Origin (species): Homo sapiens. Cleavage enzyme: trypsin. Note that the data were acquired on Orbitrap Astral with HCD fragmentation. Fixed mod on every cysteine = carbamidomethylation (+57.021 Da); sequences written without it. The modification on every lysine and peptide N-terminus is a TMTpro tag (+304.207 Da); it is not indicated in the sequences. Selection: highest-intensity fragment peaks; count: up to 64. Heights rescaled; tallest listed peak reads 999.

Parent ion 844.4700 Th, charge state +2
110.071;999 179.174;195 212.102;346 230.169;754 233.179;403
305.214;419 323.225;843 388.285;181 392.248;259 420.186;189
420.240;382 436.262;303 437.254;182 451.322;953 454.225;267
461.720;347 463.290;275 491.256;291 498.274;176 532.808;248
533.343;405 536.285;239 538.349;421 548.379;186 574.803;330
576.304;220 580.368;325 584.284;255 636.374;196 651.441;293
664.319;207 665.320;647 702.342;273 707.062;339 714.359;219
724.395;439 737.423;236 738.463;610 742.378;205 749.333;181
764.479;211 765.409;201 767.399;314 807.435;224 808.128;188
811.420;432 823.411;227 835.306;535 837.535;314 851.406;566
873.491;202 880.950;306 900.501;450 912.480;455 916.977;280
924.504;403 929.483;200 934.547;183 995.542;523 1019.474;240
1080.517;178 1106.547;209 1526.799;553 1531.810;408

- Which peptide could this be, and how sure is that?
  CAEWVSLSK
Match probability: 0.99

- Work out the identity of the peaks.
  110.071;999[none] 179.174;195[none] 212.102;346[none] 230.169;754[none] 233.179;403[none]
305.214;419[tag ion] 323.225;843[none] 388.285;181[none] 392.248;259[none] 420.186;189[none]
420.240;382[none] 436.262;303[none] 437.254;182[a1] 451.322;953[y1] 454.225;267[none]
461.720;347[none] 463.290;275[none] 491.256;291[none] 498.274;176[none] 532.808;248[none]
533.343;405[none] 536.285;239[b2] 538.349;421[y2] 548.379;186[none] 574.803;330[none]
576.304;220[none] 580.368;325[none] 584.284;255[none] 636.374;196[none] 651.441;293[y3]
664.319;207[none] 665.320;647[b3] 702.342;273[none] 707.062;339[none] 714.359;219[none]
724.395;439[none] 737.423;236[none] 738.463;610[y4] 742.378;205[none] 749.333;181[none]
764.479;211[none] 765.409;201[none] 767.399;314[none] 807.435;224[none] 808.128;188[none]
811.420;432[none] 823.411;227[a4] 835.306;535[none] 837.535;314[y5] 851.406;566[b4]
873.491;202[none] 880.950;306[none] 900.501;450[none] 912.480;455[none] 916.977;280[none]
924.504;403[none] 929.483;200[none] 934.547;183[none] 995.542;523[none] 1019.474;240[b6-H2O]
1080.517;178[none] 1106.547;209[none] 1526.799;553[none] 1531.810;408[none]

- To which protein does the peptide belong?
  ATP synthase peripheral stalk subunit d, mitochondrial (ATP5PD, O75947), residues 101 to 109.

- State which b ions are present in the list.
  b2, b3 and b4.